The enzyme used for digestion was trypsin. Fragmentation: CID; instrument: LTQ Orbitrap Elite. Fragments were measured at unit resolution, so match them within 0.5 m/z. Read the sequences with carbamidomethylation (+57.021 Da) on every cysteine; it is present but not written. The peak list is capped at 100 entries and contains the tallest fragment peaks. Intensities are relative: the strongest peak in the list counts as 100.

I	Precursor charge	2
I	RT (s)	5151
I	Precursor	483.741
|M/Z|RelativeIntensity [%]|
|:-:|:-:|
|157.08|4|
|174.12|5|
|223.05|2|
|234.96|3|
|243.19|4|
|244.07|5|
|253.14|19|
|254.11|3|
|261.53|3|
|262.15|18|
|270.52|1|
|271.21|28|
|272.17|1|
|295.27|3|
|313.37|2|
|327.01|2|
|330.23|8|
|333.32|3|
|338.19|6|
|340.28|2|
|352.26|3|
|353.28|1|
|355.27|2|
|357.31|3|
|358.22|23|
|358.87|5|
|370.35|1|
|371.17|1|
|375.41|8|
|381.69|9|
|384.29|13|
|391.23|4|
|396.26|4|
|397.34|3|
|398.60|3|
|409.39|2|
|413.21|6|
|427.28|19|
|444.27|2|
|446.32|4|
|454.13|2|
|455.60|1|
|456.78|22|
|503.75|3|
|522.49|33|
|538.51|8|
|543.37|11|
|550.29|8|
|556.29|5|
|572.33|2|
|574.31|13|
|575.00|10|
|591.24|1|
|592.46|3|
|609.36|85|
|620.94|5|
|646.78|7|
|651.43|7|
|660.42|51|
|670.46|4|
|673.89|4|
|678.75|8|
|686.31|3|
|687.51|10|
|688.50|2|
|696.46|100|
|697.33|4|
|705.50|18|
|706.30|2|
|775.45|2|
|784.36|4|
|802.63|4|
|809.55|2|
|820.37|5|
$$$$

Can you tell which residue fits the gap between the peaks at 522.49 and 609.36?
They sit 86.87 apart, and that matches serine (S) (residue mass 87.03).

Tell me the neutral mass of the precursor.
It comes to 965.467 Da, via (m/z − 1.00728) × 2.

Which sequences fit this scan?
[Formyl]-ELSSFIDK, probability 85% / another sequence or form, probability 15%

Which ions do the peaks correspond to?
mz,ion
696.46,y6
609.36,y5
522.49,y4
271.21,b2
358.22,b3
253.14,b2-H2O
427.28,b4-H2O
705.50,b6
262.15,y2
574.31,b5-H2O
687.51,b6-H2O
330.23,a3
375.41,y3
820.37,b7
243.19,a2
697.33,y6 iso1
357.31,y3-H2O
688.50,b6-H2O iso1

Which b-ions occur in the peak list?
b2, b3, b6 and b7.